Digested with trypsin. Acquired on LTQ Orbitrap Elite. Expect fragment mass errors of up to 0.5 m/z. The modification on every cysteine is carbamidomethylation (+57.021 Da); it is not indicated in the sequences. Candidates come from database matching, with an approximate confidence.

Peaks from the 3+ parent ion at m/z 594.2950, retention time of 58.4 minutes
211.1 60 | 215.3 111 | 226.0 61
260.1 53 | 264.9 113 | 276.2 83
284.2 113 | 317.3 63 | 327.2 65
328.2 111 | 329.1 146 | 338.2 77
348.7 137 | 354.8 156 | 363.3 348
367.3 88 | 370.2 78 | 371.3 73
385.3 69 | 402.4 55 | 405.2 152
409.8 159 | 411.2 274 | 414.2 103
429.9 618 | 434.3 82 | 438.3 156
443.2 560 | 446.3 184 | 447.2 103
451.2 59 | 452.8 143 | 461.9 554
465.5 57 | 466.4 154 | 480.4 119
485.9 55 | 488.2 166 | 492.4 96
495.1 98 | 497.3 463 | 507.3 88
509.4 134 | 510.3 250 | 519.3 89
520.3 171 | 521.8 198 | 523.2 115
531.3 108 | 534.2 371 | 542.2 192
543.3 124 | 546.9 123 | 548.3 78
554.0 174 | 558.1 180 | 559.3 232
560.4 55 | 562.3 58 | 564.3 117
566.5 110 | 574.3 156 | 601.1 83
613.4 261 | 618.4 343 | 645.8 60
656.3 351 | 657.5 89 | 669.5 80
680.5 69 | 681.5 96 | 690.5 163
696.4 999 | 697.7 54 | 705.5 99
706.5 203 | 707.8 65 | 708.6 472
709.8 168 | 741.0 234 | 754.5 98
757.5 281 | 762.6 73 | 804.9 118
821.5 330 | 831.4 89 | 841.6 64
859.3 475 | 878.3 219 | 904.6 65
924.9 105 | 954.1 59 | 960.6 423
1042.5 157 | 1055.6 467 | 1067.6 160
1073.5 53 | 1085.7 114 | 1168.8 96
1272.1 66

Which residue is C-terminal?
Residue: arginine (R).

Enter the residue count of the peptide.
Its length is 15 residues.

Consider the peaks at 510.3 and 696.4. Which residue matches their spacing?
Gap of 186.1 observed, consistent with residue mass 186.1 for tryptophan (W).

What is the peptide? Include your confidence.
1. PGQSPQLLTYWM[Oxidation]STR - 0.99

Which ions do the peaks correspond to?
ion	m/z
y5	696.4
b9^2	461.9
y6	859.3
b7	708.6
y7	960.6
y3	363.3
b8	821.5
b8^2	411.2
y4	510.3
y11^2	706.5
b7-H2O	690.5
b7^2	354.8
b10	1085.7
y2	276.2
b4	370.2
b9-H2O	904.6
b8-H2O^2	402.4
y8	1073.5

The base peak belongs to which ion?
The identity of the m/z 696.4 peak is y5: the last 5 residues (WMSTR), charge 1+.

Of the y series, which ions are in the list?
y2, y3, y4, y5, y6, y7, y8 and y11.

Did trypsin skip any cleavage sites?
Zero.